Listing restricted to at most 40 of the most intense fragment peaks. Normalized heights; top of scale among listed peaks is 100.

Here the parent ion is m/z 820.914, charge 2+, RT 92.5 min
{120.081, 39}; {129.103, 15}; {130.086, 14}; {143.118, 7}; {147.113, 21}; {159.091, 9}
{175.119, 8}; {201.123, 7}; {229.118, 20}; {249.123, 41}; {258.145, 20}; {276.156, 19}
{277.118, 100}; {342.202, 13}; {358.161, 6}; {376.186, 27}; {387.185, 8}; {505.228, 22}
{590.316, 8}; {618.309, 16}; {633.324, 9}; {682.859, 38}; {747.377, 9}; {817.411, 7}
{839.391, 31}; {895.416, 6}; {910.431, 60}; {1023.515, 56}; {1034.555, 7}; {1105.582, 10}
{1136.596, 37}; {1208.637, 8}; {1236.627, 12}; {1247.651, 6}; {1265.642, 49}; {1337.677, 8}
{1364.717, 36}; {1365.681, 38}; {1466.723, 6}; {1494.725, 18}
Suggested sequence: no reliable match

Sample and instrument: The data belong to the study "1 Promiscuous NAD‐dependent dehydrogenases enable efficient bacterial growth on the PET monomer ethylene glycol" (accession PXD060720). The sample was obtained from Paracoccus denitrificans SD1. Sample details: material: cells. Proteolysis: trypsin. The spectra come from Orbitrap Exploris 480, and fragmentation was by HCD.